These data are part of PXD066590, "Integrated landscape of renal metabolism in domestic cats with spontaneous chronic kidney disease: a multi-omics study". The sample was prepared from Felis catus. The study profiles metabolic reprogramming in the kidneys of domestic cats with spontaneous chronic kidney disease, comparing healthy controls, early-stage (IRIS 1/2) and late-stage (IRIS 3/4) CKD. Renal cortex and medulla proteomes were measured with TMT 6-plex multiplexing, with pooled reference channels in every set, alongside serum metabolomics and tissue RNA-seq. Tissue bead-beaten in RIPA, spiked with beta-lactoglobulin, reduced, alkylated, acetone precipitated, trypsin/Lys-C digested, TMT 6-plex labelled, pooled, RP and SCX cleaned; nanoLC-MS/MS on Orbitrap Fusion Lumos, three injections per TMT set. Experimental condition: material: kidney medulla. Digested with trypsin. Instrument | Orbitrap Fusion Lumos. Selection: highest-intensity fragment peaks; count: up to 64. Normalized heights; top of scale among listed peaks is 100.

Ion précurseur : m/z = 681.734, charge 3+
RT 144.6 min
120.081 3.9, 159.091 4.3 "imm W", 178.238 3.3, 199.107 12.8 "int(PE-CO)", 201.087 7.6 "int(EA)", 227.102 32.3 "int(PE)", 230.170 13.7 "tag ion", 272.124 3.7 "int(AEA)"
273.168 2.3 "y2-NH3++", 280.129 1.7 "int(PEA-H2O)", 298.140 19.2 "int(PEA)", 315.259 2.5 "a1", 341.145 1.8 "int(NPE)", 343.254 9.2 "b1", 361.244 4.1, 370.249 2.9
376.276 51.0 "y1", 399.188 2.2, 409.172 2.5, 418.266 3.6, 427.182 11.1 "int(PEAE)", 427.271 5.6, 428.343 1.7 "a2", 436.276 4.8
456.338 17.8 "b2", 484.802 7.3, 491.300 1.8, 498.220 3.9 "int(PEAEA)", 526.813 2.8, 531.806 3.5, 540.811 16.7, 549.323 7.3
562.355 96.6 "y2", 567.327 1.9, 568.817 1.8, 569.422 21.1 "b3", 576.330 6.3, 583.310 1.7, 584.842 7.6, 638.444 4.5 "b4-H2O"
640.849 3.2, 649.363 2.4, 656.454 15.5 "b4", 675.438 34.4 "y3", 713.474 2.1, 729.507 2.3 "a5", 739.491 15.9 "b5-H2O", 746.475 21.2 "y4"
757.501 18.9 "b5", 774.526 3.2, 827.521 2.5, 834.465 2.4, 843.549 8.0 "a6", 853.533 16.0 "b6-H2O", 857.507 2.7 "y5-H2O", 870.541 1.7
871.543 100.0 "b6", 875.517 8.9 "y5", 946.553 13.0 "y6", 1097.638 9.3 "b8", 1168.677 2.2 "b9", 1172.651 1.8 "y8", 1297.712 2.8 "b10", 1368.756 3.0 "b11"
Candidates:
- [TMT6plex]-LILSTNPEAEALWK[TMT6plex] - 99%
Modified residues: a TMT 6/10/11-plex tag on the N-terminus and a TMT 6/10/11-plex tag on K14
Elemental formula: C89[13C]8H157N19[15N]2O26
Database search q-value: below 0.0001
Protein match: Galectin-3-binding protein (LGALS3BP, A0ABI7Y9R3)
Taxon: Felis catus
Order not fixed by the main ion series: P7-E8